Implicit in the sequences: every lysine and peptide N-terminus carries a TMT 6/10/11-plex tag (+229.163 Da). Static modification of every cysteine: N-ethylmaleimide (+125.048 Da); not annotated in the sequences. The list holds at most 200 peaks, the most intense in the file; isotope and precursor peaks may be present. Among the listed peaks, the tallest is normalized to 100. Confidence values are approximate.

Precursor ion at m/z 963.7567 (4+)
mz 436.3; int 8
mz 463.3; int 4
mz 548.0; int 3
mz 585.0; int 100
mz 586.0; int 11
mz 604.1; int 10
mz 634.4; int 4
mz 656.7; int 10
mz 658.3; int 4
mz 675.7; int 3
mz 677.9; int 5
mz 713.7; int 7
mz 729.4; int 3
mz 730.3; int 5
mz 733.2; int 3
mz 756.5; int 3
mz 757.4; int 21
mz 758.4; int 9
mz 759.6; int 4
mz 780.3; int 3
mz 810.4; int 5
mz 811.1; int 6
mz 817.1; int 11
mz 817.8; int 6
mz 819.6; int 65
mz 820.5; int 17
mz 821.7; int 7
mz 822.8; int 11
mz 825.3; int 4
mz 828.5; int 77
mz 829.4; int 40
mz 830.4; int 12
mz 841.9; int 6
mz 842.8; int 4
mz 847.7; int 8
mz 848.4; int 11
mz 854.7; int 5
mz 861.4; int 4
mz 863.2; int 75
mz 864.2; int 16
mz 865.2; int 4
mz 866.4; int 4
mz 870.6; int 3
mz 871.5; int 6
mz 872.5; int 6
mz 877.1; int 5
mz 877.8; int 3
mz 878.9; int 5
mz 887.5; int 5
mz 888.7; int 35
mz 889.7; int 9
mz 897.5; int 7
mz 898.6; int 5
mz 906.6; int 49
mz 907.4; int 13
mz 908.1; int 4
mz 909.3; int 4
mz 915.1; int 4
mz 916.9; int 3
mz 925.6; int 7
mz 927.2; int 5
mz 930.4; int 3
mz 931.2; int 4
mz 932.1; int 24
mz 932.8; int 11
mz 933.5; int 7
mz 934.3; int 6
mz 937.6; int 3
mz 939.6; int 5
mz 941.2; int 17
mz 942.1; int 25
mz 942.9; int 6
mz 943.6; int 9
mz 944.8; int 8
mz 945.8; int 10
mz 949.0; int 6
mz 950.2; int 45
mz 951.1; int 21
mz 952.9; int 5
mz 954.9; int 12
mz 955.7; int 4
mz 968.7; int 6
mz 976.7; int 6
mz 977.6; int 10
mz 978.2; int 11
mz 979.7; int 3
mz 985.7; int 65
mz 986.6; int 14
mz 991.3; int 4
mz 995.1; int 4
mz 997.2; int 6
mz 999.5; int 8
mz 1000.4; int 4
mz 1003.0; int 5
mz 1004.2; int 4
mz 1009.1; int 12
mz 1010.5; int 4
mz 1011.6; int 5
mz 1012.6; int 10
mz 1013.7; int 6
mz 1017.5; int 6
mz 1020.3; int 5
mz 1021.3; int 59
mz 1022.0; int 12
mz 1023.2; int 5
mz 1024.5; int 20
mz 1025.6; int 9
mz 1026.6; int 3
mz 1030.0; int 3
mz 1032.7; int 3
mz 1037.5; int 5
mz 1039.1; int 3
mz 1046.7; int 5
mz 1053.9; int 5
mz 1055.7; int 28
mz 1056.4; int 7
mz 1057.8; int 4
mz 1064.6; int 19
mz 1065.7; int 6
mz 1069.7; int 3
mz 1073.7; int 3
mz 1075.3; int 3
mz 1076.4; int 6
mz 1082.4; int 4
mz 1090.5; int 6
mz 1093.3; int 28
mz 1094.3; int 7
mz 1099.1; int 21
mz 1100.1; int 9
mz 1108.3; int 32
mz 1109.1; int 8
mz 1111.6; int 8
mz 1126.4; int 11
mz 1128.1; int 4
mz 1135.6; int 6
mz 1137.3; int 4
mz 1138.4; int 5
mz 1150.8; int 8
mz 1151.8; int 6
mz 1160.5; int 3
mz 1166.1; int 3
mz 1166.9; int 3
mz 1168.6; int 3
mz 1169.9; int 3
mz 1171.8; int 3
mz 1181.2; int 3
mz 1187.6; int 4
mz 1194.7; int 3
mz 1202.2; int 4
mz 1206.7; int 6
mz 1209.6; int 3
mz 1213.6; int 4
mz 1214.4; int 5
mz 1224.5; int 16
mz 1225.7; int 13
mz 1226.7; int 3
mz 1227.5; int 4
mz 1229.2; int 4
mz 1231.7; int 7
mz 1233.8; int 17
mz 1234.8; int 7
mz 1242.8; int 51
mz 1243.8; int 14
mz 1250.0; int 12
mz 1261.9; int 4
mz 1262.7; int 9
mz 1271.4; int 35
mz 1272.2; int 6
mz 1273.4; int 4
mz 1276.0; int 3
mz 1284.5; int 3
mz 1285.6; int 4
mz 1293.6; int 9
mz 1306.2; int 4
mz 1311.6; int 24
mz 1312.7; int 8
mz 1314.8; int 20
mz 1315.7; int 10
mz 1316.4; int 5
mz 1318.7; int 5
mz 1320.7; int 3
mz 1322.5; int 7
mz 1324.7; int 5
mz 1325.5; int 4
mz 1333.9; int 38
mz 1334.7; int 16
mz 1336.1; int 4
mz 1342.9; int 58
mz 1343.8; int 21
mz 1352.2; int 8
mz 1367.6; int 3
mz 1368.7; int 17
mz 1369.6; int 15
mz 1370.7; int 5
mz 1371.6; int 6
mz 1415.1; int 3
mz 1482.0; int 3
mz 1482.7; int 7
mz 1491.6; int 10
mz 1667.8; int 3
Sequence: CSLVAPVSLSGPSDGSAASSSPDASVPSLPGANKR
Reliability: almost certain
Could also be: none in contention
Molecular formula: C158[13C]8H273N43[15N]2O57S
Calculated monoisotopic mass: 3850.9777 Da
Precursor error: +5.2 ppm
Matched intensity: 55%
Backbone bonds with an ion: 16 of 34
Protein: Spermatogenesis-associated serine-rich protein 2 (Spats2, Q8K1N4)
Protein's organism: Mus musculus
Precursor neutral mass: 3850.998 Da
Order not fixed by the main ion series: C1-L3, P12-D14, G15-A17, P22-A24, S25-V26, P27-L29, P30-R35
Identified fragments:
871.5  y6
436.3  y6++
1168.6  y9
585.0  y9++
819.6  y14++
950.2  y17++
985.7  y18++
1093.3  y21++
1242.8  y24++
1271.4  y25++
1314.8  y26++
943.6  y28+++
1009.1  y30+++
658.3  b3
757.4  b4
828.5  b5
925.6  b6
1024.5  b7
1111.6  b8
1224.5  b9
1311.6  b10
1368.7  b11
1667.8  b14
942.1  b17++
977.6  b18++
1108.3  b21++
1250.0  b24++
1342.9  b26++
1491.6  b29++
907.4  b6-H2O
1099.1  b21-H2O++
1333.9  b26-H2O++
863.2  y15++ or b15++
906.6  y16++ or b16++
1021.3  y19++ or b19++
1055.7  b20-H2O++ or y20-H2O++
1064.6  y20++ or b20++
1293.6  b25++ or b10-H2O
758.4  b4 isotope
829.4  b5 isotope
1025.6  b7 isotope
1225.7  b9 isotope
1312.7  b10 isotope
1369.6  b11 isotope

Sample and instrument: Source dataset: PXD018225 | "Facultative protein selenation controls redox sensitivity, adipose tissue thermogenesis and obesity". The biological material was derived from Mus musculus. Enzyme: trypsin. Acquired on LTQ Orbitrap Velos with CID. The fragment scans are low resolution (about ±0.5 m/z).